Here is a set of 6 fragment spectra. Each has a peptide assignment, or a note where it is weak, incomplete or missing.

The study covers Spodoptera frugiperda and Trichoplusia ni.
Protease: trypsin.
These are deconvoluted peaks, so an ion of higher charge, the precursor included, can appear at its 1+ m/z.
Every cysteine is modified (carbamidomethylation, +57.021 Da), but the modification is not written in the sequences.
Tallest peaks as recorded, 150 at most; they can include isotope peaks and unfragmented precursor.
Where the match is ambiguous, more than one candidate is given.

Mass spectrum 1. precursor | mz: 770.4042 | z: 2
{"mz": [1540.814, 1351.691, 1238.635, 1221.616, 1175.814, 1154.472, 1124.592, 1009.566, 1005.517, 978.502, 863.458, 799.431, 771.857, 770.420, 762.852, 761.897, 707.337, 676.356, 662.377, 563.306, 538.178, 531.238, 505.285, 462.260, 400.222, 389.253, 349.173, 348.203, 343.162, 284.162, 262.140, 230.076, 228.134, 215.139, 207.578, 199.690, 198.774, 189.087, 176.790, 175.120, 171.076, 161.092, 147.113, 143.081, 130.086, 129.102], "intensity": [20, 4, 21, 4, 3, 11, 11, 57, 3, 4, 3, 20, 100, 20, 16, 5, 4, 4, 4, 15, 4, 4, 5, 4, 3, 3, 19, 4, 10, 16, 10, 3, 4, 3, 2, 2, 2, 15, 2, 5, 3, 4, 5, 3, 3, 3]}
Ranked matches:
1. STLNDPIHVTISDK - confident
Monoisotopic mass: 1538.7940 Da
Bonds covered: 11 of 13
Species: Trichoplusia ni
Stretches of unproven order: S1-T2, P6-I7
Interpreted peaks:
129.102: y1-18
130.086: y1-17
147.113: y1
161.092: a2
171.076: b2-18
189.087: b2
215.139: int(TL)
228.134: int(LN)
230.076: int(ND)
262.140: y2
284.162: b3-18
343.162: int(LND)
348.203: int(PIH)
349.173: y3
400.222: y7^2+
462.260: y4
505.285: y9^2+
531.238: b5
563.306: y5
662.377: y6
676.356: y12^2+
761.897: prec-17^2+
799.431: y7
1009.566: y9
1124.592: y10
1221.616: y11-17
1238.635: y11

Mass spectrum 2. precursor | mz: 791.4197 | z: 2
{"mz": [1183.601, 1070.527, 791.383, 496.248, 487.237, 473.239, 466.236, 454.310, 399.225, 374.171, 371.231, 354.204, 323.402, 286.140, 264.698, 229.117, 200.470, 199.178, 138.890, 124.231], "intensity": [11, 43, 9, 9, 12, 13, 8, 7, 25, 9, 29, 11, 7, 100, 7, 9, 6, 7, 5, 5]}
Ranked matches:
1. LGDLLNLLDQHSLM - probable
Monoisotopic mass: 1580.8232 Da
Bonds covered: 4 of 13
Species: Trichoplusia ni
Stretches of unproven order: L1-D3, N6-Q10, H11-M14
Interpreted peaks:
229.117: int(DL)
286.140: b3
371.231: a4
399.225: b4
487.237: y4
1070.527: y9
1183.601: y10

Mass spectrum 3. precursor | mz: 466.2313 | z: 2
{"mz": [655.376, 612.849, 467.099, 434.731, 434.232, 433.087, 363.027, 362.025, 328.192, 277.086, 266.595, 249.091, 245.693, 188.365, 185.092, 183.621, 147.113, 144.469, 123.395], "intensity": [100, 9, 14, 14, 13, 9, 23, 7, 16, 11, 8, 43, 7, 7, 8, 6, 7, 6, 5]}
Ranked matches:
1. M(ox)EPPNVTK - likely
Interpreted peaks:
147.113: y1
249.091: a2
277.086: b2
328.192: y6^2+
434.232: prec-64^2+
434.731: prec-64^2+ isotope
655.376: y6

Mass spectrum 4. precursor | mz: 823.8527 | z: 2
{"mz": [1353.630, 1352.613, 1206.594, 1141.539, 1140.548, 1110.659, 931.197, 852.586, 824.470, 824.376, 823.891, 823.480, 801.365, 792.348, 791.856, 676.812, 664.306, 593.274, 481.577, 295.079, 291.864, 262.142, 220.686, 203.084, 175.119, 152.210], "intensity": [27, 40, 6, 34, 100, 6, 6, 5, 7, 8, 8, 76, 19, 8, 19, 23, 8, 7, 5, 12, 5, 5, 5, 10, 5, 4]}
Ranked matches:
1. M(ox)M(ox)PDPLEHATGMER - probable
Monoisotopic mass: 1645.6898 Da
Bonds covered: 6 of 13
Stretches of unproven order: P3-D4, P5-E7, T10-E13
Interpreted peaks:
175.119: y1
295.079: b2
593.274: y5
664.306: y6
676.812: y12^2+
791.856: prec-64^2+
801.365: y7
1140.548: y10
1352.613: y12

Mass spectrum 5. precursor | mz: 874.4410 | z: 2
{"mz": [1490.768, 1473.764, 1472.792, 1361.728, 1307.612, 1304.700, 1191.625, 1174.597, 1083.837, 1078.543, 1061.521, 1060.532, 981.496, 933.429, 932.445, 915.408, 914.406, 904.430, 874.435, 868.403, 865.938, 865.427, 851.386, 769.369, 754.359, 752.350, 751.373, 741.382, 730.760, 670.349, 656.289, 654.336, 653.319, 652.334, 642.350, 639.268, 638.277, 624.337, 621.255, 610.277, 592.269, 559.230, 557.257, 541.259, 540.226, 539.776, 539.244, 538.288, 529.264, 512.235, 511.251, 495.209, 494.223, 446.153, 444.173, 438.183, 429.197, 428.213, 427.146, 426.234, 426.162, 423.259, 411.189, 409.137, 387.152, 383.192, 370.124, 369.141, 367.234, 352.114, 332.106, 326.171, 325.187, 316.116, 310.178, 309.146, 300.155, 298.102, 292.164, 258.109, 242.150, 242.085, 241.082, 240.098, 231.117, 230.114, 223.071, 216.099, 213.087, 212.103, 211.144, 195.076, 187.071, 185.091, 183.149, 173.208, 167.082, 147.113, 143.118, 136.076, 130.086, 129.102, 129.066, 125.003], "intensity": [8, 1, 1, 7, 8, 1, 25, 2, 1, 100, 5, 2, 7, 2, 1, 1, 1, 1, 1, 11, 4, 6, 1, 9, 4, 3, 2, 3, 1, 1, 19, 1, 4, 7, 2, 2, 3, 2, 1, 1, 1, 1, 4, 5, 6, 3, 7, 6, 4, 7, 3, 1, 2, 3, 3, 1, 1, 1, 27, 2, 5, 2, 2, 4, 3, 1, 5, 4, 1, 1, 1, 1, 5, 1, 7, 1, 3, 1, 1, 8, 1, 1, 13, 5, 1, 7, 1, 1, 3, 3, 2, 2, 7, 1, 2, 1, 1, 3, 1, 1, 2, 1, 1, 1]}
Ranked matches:
1. QEEGLLPLNTDDIYK - confident
Monoisotopic mass: 1746.8676 Da
Bonds covered: 13 of 14
Species: Trichoplusia ni
Stretches of unproven order: Q1-E2
Interpreted peaks:
129.102: y1-18
130.086: y1-17
136.076: immonium Y
147.113: y1
183.149: int(LP-28)
187.071: int(EG)
211.144: int(LP)
216.099: int(NT)
230.114: a2
231.117: a2 isotope
240.098: b2-18
241.082: b2-17
242.085: b2-17 isotope
258.109: b2
292.164: y2-18
298.102: int(EEG-18)
300.155: int(EGL)
310.178: y2
316.116: int(EEG)
325.187: int(PLN)
332.106: int(TDD)
369.141: b3-18
370.124: b3-17
387.152: b3
423.259: y3
426.162: b4-18
426.234: int(PLNT)
427.146: b4-17
429.197: int(EEGL)
444.173: b4
446.153: int(NTDD)
529.264: a5
538.288: y4
539.244: b5-18
539.776: y9^2+
540.226: b5-17
541.259: int(PLNTD)
557.257: b5
642.350: a6
652.334: b6-18
653.319: y5
656.289: int(PLNTDD)
670.349: b6
754.359: y6
851.386: y7-17
865.427: prec-18^2+
868.403: y7
981.496: y8
1060.532: y9-18
1061.521: y9-17
1078.543: y9
1174.597: y10-17
1191.625: y10
1304.700: y11
1307.612: b12-18
1361.728: y12
1472.792: y13-18
1473.764: y13-17
1490.768: y13

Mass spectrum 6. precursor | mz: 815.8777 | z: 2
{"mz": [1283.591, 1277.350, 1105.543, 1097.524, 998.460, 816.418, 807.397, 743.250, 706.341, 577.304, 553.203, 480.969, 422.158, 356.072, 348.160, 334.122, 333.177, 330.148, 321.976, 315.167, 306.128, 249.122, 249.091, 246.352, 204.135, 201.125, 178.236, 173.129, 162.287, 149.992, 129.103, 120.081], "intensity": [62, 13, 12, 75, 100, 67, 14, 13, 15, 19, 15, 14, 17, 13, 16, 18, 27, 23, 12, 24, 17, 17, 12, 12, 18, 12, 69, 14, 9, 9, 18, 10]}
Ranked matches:
1. VTM(ox)WVYEEMIEGK - confident
Monoisotopic mass: 1629.7419 Da
Bonds covered: 8 of 12
Stretches of unproven order: V1-T2, Y6-E7, M9-I10, G12-K13
Interpreted peaks:
129.103: y1-18
173.129: a2
201.125: b2
204.135: y2
249.091: int(TM(ox))
306.128: int(M(ox)W-28)
315.167: y3-18
330.148: b3-18
333.177: y3
334.122: int(M(ox)W)
348.160: b3
422.158: int(YEE)
553.203: int(YEEM)
577.304: y5
706.341: y6
998.460: y8
1097.524: y9
1283.591: y10